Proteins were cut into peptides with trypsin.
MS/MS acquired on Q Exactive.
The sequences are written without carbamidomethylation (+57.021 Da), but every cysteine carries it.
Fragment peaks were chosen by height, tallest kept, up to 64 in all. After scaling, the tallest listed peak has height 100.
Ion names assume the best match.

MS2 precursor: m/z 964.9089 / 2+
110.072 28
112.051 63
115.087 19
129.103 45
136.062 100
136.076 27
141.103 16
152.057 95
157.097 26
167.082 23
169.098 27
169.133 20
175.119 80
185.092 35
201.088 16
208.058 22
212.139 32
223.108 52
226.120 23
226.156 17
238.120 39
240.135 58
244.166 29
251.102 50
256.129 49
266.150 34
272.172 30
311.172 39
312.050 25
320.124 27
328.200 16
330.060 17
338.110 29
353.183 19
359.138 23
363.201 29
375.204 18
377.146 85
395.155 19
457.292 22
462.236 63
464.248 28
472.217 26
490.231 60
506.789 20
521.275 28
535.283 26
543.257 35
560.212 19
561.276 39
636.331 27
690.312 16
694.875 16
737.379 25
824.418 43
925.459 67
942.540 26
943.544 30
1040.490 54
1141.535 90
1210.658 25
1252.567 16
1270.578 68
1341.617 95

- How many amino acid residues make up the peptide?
  18 residues in total.

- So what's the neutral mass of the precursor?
  With 1.00728 as the proton mass, (m/z − 1.00728) × 2 = 1927.803 Da.

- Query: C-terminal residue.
  R (arginine).

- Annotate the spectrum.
  175.119: y1 | 363.201: y3 | 464.248: y4 | 535.283: y5 | 636.331: y6 | 737.379: y7 | 824.418: y8 | 925.459: y9 | 1040.490: y10 | 1141.535: y11 | 1270.578: y12 | 1341.617: y13 | 251.102: b2 | 1252.567: y12-H2O | 320.124: b3-H3PO4 | 377.146: b4-H3PO4 | 490.231: b5-H3PO4 | 690.312: b7-H3PO4 | 223.108: a2 | 201.088: int(AE) | 338.110: int(S[+79.9663]GL) | 136.076: imm Y

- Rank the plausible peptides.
  * SYS[+79.9663]GLAETDTSTTATSTR (95%)
* S[+79.9663]YSGLAETDTSTTATSTR (5%)
The fragments leave the site open.

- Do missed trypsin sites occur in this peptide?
  Count: 0.

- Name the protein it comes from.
  Ubiquitin carboxyl-terminal hydrolase (NCU04014, Q1K614), residues 673 to 690.

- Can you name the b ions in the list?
  b2.